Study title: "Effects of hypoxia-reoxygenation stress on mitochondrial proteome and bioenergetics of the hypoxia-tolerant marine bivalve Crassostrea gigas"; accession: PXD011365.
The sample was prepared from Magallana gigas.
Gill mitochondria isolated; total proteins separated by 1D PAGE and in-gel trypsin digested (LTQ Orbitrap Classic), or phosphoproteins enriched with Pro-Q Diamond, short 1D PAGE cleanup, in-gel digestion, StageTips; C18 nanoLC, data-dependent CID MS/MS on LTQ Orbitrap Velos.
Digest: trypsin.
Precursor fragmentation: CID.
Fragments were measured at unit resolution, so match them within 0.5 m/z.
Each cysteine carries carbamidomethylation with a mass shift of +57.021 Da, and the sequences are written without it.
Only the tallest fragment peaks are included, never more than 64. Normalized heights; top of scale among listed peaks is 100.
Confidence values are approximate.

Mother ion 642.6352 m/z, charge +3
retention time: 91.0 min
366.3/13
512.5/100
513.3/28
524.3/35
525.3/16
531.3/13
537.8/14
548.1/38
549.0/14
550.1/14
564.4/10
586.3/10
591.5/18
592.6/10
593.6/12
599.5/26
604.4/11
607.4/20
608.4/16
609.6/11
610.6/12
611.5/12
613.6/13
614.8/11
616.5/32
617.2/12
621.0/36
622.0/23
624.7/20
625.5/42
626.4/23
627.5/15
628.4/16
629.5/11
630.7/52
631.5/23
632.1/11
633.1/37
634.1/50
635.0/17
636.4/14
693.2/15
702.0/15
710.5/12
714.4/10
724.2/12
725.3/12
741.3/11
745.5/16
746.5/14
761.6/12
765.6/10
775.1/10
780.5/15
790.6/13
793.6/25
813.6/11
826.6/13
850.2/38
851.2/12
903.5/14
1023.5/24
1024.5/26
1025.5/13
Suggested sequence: GLECAITSAPDSSIGEYR 90%
Theoretical neutral mass: 1924.8837 Da; Precursor mass error: +0.1 ppm; Explained intensity: 24%; Measured neutral mass: 1924.884 Da; Stretches of unproven order: G1-A5, I6-T7, P10-S12, S13-I14, G15-R18
Ions assigned: 512.5 [y9++]; 524.3 [y4]; 525.3 [y4 iso1]; 531.3 [b5]; 548.1 [y10++]; 591.5 [y11++]; 702.0 [b14++]; 724.2 [y6]; 745.5 [b7]; 903.5 [b9]; 1023.5 [y9]